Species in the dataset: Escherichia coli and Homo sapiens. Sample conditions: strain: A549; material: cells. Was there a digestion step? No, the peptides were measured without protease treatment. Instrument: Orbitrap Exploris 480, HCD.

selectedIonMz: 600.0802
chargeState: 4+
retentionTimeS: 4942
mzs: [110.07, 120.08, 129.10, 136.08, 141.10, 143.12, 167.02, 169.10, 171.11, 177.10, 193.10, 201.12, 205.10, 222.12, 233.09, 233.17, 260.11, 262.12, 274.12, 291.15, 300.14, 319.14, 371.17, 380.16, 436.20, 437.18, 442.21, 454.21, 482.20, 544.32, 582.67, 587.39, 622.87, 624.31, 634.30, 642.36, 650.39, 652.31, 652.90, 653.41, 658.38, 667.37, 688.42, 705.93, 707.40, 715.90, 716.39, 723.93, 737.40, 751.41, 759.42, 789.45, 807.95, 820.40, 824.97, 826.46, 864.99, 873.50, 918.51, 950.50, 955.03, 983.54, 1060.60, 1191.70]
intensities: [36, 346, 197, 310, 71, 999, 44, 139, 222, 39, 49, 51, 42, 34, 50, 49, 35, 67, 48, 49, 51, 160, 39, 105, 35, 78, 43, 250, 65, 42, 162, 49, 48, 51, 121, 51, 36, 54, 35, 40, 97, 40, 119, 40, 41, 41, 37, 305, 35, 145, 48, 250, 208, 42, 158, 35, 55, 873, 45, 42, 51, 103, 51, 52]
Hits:
* GIGGFGYPAMAAINARKMKFALL (90%)
Modified residues: none
Elemental formula: C111H177N29O26S2
Monoisotopic mass: 2396.2861 Da
Explained intensity: 69%
Bonds covered: 10 of 22
Protein match: Protein disulfide-isomerase A6 (PDIA6, Q15084)
Location: 350-372
Organism: Homo sapiens
Neutral mass: 2396.292 Da
Order not shown by the fragments: G1-I2, G3-F5, N14-L23
Assignments: 143.12 is a2, 873.50 is y16^2, 120.08 is imm(F), 136.08 is imm(Y), 723.93 is y13^2, 789.45 is y14^2, 171.11 is b2, 582.67 is y16^3, 319.14 is GGFG internal, 824.97 is y15^2, 169.10 is PA internal, 634.30 is b7-H2O, 688.42 is y12^2, 983.54 is y18^2, 141.10 is PA-CO internal, 262.12 is GGF internal, 864.99 is y16-NH3^2, 652.31 is b7, 1191.70 is y10, 624.31 is a7, 955.03 is y17^2, 300.14 is PAM internal, 274.12 is AMA internal, 442.21 is PAMAA internal, 820.40 is b9, 205.10 is GF internal, 371.17 is PAMA internal, 177.10 is GF-CO internal, 652.90 is y11^2